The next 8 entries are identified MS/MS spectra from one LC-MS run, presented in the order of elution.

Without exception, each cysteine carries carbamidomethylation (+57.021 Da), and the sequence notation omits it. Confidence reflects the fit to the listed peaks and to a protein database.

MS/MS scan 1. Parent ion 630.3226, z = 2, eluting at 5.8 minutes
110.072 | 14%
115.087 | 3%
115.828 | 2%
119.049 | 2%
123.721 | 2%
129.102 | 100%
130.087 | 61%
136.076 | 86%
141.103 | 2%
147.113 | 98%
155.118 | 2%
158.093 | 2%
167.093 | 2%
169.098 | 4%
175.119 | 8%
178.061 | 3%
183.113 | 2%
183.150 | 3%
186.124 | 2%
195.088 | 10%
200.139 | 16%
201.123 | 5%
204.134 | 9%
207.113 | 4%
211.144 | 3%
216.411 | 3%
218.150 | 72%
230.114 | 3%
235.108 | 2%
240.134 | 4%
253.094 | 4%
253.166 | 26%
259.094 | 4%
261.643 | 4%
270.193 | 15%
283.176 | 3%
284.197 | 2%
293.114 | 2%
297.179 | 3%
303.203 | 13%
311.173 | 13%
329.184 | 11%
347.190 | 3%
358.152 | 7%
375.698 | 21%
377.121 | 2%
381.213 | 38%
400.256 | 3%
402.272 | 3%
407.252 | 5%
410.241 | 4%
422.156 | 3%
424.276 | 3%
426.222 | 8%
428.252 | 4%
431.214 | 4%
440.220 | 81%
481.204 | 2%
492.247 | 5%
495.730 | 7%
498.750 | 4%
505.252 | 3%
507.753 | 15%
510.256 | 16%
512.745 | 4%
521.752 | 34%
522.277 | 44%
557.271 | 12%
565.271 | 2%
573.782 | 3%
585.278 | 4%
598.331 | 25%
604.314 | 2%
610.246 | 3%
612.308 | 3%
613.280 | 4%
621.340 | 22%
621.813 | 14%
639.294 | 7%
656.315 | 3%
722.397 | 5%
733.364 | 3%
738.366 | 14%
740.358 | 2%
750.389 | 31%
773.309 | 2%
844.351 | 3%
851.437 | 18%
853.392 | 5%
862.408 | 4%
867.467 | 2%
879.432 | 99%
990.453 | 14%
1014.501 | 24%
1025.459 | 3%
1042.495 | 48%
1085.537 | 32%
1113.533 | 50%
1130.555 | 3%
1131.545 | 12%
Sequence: LRHDVEEYAK (confidence 99%)
Share of listed intensity explained: 84% | Protein's organism: Brachypodium distachyon | Order taken from the database: none
Marked peaks:
110.072,imm(H)
129.102,y1-H2O
130.087,y1-NH3
136.076,imm(Y)
147.113,y1
200.139,y2-H2O
201.123,y2-NH3
207.113,int(YA-CO)
218.150,y2
235.108,int(YA)
253.094,int(HD)
253.166,b2-NH3
259.094,int(EE)
270.193,b2
293.114,int(EY)
311.173,b5++
375.698,b6++
381.213,y3
407.252,b3
422.156,int(EEY)
431.214,b7-H2O++
440.220,b7++
481.204,int(HDVE)
492.247,y4-H2O
495.730,y8++
505.252,b4-NH3
510.256,y4
512.745,b8-H2O++
521.752,b8++
522.277,b4
557.271,b9++
565.271,y9-NH3++
573.782,y9++
604.314,b5-NH3
621.340,b5
621.813,p-NH3++
639.294,y5
722.397,a6
733.364,b6-NH3
738.366,y6
750.389,b6
851.437,a7
853.392,y7
862.408,b7-NH3
879.432,b7
990.453,y8
1014.501,a8
1042.495,b8
1085.537,a9
1113.533,b9

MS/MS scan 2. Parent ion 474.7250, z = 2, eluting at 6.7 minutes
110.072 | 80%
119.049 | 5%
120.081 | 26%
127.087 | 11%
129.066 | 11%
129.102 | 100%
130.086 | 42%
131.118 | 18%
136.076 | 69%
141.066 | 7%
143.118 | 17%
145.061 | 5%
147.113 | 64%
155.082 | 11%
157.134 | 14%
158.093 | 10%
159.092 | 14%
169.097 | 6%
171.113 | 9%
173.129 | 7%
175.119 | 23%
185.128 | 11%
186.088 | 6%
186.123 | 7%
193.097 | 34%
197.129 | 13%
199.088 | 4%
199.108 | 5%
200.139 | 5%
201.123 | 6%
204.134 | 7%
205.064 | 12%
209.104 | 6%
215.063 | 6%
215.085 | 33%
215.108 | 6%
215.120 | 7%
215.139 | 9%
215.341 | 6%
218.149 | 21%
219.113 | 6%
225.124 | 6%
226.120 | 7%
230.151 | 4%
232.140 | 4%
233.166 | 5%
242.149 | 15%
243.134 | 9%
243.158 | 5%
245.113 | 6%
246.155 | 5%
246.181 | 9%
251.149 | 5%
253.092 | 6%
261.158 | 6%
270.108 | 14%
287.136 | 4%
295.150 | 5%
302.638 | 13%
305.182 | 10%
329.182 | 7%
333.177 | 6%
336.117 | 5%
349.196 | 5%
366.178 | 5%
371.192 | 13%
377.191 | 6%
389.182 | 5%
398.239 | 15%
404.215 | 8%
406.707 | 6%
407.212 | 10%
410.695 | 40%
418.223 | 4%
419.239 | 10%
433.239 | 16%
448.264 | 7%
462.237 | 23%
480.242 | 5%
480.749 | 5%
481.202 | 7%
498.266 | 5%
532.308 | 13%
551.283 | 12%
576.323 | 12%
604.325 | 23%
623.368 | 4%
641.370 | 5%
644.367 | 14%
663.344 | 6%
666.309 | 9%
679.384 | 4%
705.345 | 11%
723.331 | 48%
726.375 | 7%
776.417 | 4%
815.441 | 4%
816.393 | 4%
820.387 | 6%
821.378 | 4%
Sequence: GAPGDFAGEK (confidence 99%)
Share of listed intensity explained: 30% | Order taken from the database: G1-A2, G8-E9
Marked peaks:
120.081,imm(F)
129.066,b2
129.102,y1-H2O
130.086,y1-NH3
147.113,y1
226.120,b3
270.108,int(PGD)
333.177,y3
404.215,y4
410.695,y8++
551.283,y5
666.309,y6
723.331,y7
820.387,y8

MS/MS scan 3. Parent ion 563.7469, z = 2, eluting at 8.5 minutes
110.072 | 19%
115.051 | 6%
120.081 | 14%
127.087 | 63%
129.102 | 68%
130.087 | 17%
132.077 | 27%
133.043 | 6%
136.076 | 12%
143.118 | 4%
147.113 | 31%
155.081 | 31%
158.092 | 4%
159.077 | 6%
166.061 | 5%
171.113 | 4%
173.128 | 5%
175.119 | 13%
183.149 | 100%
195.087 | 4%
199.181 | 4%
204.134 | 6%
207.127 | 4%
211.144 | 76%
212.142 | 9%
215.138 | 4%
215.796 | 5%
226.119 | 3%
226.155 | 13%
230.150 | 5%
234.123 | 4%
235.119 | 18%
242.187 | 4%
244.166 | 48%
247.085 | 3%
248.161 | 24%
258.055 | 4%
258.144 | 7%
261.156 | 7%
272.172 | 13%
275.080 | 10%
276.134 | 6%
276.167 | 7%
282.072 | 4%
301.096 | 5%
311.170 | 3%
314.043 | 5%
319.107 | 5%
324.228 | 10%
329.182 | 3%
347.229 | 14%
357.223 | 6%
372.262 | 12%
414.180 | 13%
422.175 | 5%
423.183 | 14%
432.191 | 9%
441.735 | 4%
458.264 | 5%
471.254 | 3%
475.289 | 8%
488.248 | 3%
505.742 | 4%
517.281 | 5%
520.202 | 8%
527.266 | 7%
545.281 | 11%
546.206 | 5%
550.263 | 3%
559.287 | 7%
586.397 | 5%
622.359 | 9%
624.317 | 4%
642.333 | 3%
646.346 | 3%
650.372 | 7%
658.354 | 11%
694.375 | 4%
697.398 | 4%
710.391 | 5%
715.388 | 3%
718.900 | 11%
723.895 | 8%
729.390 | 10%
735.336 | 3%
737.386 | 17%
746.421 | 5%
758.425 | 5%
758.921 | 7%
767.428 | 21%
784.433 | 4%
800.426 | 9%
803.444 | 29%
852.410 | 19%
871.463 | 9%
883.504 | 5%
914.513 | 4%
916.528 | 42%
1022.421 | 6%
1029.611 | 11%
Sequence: NCDDFQVTK (confidence 99%)
Share of listed intensity explained: 21% | Protein's organism: Brachypodium distachyon | Order taken from the database: N1-C2
Marked peaks:
120.081,imm(F)
129.102,y1-H2O
130.087,y1-NH3
133.043,imm(C(cam))
147.113,y1
230.150,y2-H2O
247.085,a2
248.161,y2
258.055,b2-NH3
275.080,b2
347.229,y3
458.264,y4-NH3
475.289,y4
622.359,y5
737.386,y6
852.410,y7

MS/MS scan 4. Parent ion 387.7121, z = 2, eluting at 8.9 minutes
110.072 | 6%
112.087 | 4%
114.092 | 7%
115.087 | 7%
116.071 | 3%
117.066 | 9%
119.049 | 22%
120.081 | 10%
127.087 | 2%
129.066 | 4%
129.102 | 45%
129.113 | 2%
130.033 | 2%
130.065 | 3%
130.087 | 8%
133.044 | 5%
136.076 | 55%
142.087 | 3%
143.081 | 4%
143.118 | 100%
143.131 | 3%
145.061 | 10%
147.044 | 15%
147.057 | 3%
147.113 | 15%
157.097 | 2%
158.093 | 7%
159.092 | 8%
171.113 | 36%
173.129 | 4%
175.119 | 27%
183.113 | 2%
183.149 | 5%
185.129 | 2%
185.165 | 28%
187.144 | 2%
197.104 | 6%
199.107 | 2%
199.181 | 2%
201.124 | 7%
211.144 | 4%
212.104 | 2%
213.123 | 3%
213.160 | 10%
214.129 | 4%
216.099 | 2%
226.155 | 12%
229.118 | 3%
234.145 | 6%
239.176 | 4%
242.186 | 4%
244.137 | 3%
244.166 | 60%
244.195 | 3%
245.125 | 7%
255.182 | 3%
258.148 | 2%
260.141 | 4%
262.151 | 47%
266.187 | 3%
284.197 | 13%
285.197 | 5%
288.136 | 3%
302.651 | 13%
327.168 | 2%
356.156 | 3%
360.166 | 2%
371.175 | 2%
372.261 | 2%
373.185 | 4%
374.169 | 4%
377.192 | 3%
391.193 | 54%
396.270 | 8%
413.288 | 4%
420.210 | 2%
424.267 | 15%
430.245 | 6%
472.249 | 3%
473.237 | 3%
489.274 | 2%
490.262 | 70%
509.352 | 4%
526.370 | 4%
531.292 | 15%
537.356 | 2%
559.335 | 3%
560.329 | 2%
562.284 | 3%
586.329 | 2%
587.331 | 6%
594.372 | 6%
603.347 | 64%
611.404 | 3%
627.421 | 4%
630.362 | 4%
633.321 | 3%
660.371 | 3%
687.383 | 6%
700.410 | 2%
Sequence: SGVTWPK (confidence 90%)
Share of listed intensity explained: 19% | Protein's organism: Brachypodium distachyon | Order taken from the database: none
Marked peaks:
117.066,a2
129.102,y1-H2O
130.087,y1-NH3
145.061,b2
147.113,y1
159.092,imm(W)
226.155,y2-H2O
244.166,y2
327.168,b4-H2O
430.245,y3
531.292,y4
630.362,y5
687.383,y6

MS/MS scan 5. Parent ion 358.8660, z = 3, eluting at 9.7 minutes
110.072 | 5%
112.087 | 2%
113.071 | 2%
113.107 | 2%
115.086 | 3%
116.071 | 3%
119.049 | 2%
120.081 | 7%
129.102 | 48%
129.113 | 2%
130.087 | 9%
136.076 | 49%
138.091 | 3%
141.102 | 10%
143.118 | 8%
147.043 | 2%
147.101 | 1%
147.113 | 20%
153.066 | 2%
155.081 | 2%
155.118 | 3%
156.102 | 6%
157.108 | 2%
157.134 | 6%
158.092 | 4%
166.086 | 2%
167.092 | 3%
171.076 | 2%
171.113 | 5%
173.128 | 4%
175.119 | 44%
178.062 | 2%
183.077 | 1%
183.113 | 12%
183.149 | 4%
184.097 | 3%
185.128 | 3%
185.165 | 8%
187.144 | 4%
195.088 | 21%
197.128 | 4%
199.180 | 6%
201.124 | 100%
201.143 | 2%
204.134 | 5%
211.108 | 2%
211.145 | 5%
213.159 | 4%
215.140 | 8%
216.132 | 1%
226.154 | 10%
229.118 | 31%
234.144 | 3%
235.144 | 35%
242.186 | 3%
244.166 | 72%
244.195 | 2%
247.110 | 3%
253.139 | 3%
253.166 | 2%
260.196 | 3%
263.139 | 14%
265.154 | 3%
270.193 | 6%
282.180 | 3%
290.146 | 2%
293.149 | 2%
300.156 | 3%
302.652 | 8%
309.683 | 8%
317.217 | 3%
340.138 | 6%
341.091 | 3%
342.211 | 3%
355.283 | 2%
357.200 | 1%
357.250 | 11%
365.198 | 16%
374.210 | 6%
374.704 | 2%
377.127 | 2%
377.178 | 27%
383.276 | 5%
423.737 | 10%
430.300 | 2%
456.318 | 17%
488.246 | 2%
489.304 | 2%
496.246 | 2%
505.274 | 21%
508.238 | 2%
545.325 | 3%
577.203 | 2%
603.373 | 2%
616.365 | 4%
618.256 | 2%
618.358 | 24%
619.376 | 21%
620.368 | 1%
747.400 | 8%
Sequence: DLVELKSDR (confidence 99%)
Share of listed intensity explained: 35% | Protein's organism: Brachypodium distachyon | Order taken from the database: D1-L2
Marked peaks:
112.087,imm(R-NH3)
129.113,imm(R)
157.108,y1-H2O
158.092,y1-NH3
175.119,y1
201.124,a2
211.108,b2-H2O
229.118,b2
253.139,y4++
290.146,y2
309.683,y5++
365.198,y6-H2O++
377.178,y3
423.737,y7++
488.246,y4-NH3
505.274,y4
618.358,y5
747.400,y6

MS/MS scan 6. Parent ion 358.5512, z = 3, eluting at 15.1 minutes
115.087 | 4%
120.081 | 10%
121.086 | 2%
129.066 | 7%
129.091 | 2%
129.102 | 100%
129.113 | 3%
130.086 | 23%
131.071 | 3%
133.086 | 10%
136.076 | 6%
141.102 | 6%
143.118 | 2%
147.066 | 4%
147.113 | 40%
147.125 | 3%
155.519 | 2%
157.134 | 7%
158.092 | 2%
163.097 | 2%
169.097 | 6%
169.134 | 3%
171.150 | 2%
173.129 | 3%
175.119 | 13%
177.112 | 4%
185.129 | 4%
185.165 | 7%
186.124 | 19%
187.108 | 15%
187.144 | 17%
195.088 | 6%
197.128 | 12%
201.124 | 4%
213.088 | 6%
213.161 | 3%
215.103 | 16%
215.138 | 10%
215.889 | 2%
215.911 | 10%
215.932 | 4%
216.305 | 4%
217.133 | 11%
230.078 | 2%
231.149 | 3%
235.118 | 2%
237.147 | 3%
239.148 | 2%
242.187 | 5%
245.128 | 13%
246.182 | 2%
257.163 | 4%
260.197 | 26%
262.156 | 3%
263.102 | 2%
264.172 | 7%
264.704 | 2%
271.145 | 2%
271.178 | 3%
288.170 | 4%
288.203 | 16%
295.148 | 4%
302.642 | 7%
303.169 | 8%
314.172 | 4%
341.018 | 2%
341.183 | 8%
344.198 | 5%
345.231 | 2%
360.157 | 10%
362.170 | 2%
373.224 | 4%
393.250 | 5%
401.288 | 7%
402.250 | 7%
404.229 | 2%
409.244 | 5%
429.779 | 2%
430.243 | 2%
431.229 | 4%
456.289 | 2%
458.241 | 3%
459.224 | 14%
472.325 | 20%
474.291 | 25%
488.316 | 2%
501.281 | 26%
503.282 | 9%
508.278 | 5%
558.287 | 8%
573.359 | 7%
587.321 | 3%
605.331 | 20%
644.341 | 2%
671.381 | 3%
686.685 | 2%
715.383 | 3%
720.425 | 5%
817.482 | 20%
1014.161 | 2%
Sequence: AGKPFVDVLK (confidence 99%)
Share of listed intensity explained: 44% | Protein's organism: Brachypodium distachyon | Order taken from the database: A1-G2
Marked peaks:
120.081,b3-H2O++
129.066,b2
129.102,y1-H2O
130.086,y1-NH3
147.113,y1
169.097,b4-NH3++
239.148,b3-H2O
242.187,y2-H2O
257.163,b3
260.197,y2
314.172,int(VDV)
344.198,int(PFV)
362.170,int(FVD)
373.224,int(KPF)
409.244,y7++
430.243,int(GKPF)
459.224,int(PFVD)
474.291,y4
501.281,b5
573.359,y5
671.381,int(PFVDVL)
715.383,b7
720.425,y6
817.482,y7

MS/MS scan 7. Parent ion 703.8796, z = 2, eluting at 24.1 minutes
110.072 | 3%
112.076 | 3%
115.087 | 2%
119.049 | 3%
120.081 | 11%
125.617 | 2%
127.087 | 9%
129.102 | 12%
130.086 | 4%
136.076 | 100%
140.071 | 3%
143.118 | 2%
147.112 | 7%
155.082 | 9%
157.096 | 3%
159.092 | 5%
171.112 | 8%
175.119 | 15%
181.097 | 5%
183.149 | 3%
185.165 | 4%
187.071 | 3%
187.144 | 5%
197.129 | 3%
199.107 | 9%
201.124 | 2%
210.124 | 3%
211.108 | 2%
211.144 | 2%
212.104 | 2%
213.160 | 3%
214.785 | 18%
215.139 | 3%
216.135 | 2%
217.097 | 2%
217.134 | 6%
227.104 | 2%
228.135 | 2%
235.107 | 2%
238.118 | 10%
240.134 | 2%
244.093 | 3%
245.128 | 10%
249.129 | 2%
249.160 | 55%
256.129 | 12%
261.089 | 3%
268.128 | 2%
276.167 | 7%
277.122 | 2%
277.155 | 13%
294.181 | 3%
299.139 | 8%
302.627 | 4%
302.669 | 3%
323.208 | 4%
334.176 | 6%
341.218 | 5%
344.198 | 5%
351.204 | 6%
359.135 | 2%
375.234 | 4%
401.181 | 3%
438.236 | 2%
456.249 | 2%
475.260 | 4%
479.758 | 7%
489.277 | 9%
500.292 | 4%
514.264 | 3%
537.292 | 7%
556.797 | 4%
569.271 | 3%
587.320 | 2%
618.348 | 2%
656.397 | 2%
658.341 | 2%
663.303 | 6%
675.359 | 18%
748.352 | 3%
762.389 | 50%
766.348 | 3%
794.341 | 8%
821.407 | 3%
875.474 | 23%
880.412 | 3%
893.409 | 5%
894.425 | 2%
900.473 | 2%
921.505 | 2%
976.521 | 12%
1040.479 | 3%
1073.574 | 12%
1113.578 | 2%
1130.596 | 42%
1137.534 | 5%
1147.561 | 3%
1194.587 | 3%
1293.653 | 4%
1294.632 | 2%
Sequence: LYGPTLSWNVTR (confidence 99%)
Share of listed intensity explained: 65% | Protein's organism: Brachypodium distachyon | Order taken from the database: none
Marked peaks:
127.087,int(GP-CO)
136.076,imm(Y)
155.082,int(GP)
159.092,imm(W)
171.112,int(PT-CO)
175.119,y1
181.097,int(PT-H2O)
187.144,int(TL-CO)
197.129,int(TL-H2O)
199.107,int(PT)
201.124,int(LS)
215.139,int(TL)
238.118,int(GPT-H2O)
249.160,a2
256.129,int(GPT)
276.167,y2
277.155,b2
334.176,b3
375.234,y3
438.236,y7++
479.758,y8-H2O++
489.277,y4
514.264,b5-H2O
537.292,y9++
556.797,y10-H2O++
675.359,y5
762.389,y6
875.474,y7
976.521,y8
1073.574,y9
1113.578,b10-H2O
1130.596,y10
1293.653,y11

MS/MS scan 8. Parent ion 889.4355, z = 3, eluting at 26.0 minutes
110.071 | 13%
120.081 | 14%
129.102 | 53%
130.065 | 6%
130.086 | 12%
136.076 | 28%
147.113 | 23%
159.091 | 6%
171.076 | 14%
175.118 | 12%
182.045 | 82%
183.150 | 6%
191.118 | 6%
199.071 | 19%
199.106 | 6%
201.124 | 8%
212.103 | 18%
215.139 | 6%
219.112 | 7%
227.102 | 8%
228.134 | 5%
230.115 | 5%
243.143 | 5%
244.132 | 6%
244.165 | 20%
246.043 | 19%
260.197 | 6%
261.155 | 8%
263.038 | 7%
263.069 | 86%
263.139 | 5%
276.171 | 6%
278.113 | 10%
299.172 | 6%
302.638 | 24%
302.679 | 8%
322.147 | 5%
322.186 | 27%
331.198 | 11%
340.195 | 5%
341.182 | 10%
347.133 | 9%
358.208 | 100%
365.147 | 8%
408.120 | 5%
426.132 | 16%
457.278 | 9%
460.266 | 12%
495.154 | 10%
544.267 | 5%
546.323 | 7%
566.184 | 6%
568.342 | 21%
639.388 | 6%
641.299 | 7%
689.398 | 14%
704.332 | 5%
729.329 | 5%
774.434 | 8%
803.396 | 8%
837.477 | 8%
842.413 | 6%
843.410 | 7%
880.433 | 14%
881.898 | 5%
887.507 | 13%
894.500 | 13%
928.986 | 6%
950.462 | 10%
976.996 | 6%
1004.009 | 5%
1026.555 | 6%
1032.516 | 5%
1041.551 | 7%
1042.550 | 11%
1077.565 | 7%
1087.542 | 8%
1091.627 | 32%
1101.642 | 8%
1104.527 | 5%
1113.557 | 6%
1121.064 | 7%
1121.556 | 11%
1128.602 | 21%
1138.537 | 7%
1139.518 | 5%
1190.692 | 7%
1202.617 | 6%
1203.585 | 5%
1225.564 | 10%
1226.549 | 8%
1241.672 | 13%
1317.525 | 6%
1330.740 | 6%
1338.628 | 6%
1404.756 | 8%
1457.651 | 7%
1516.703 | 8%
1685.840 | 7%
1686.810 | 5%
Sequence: DM(ox)YSALNAVSGHYISFGPTAPIPNK (confidence 99%)
Share of listed intensity explained: 45% | Protein's organism: Brachypodium distachyon | Order taken from the database: D1-M2, A5-V9, S10-H12, S15-F16, P18-T19, P21-I22
Marked peaks:
110.071,imm(H)
120.081,imm(F)
129.102,y1-H2O
130.086,y1-NH3
136.076,imm(Y)
147.113,y1
199.071,b2-CH4SO
243.143,y2-H2O
244.132,y2-NH3
261.155,y2
263.069,b2
299.172,int(ALN)
340.195,y3-H2O
341.182,y3-NH3
358.208,y3
408.120,b3-H2O
426.132,b3
495.154,b4-H2O
566.184,b5-H2O
568.342,y5
639.388,y6
837.477,y8
894.500,y9
976.996,y19-NH3++
1077.565,y21++
1121.064,y22++
1128.602,y11
1202.617,y23++
1203.585,b23++
1241.672,y12
1404.756,y13
1685.840,y16

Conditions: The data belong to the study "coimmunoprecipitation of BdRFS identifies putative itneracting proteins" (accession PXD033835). The sample was prepared from Brachypodium distachyon. Sample conditions: material: leaf; health: healthy; extract: co-immunoprecipitation eluate, in-gel trypsin digest. Digestion was done with trypsin. MS2 spectra: HCD, acquired on Q Exactive HF.